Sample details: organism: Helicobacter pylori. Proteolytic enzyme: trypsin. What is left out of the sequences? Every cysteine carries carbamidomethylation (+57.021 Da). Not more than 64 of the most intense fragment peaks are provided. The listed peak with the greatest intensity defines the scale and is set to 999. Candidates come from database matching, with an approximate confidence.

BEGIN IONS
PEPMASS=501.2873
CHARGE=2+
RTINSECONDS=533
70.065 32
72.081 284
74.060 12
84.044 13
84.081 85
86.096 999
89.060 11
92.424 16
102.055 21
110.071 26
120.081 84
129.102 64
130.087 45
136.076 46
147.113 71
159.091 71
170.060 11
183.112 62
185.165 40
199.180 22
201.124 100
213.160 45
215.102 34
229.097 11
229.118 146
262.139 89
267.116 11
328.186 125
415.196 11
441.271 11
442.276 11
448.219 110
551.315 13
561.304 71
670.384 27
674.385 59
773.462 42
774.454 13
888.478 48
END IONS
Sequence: IDVLLWDK [99%]
Molecular formula: C48H76N10O13; Theoretical neutral mass: 1000.5593 Da; Error: +0.7 ppm; Backbone bonds with an ion: 7 of 7; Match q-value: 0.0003; Residues whose order the peaks leave open: none
Fragment annotation: 72.081 (immonium V), 84.081 (immonium K-NH3), 86.096 (immonium L/I), 129.102 (y1-H2O), 130.087 (y1-NH3), 147.113 (y1), 159.091 (immonium W), 185.165 (int. VL-CO), 201.124 (a2), 213.160 (int. VL), 215.102 (int. DV), 229.118 (b2), 262.139 (y2), 328.186 (b3), 415.196 (int. LWD), 441.271 (b4), 448.219 (y3), 561.304 (y4), 674.385 (y5), 773.462 (y6), 774.454 (y6 isotope), 888.478 (y7)